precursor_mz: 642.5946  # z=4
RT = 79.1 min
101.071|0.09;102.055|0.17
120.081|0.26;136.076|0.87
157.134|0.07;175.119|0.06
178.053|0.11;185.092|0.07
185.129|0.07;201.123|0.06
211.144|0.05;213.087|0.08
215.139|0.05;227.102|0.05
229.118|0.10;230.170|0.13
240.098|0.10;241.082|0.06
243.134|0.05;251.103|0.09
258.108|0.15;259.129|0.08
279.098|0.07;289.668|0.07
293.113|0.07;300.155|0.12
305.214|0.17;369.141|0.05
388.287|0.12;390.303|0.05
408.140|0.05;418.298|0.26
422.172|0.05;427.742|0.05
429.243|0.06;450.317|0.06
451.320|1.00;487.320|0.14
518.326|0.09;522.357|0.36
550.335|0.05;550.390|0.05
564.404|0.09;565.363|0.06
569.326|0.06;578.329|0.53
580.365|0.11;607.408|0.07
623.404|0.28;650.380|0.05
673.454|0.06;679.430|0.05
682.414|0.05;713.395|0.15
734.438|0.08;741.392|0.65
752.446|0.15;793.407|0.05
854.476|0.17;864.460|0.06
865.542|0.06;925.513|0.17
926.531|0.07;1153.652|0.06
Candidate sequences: {"[+304.2071]-LC[+57.0215]YIALDYEQELETAK[+304.2071]": "99%"}
Mods: a TMTpro tag on the N-terminus, carbamidomethylation on C2 and a TMTpro tag on K16 | Elemental formula: C103[13C]14H185N21[15N]4O36S | Monoisotopic mass: 2566.3486 Da | Precursor mass error: +0.3 ppm | Intensity explained: 71% | Bond coverage: 9 of 15 | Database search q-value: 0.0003
Peak assignments: 451.320: y1 | 522.357: y2 | 623.404: y3 | 752.446: y4 | 418.298: b1 | 578.329: b2 | 741.392: b3 | 854.476: b4 | 925.513: b5 | 734.438: y4-H2O | 390.303: a1 | 550.335: a2 | 713.395: a3 | 157.134: IA-CO internal | 185.129: IA internal | 201.123: LD-CO internal | 215.139: EL-CO internal | 229.118: LD internal | 240.098: EQ-H2O internal | 243.134: EL internal | 251.103: DY-CO internal | 258.108: EQ internal | 279.098: DY internal | 293.113: YE internal | 300.155: ALD internal | 408.140: DYE internal | 101.071: imm Q | 102.055: imm E | 136.076: imm Y | 305.214: intact tag

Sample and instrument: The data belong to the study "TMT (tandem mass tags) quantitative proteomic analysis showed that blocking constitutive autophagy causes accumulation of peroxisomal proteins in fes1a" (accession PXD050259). Sample species: Arabidopsis thaliana. Experimental condition: material: seedlings; medium: MS solid medium. The sample was digested using trypsin. Instrument used: Q Exactive HF. Fragmentation used: HCD.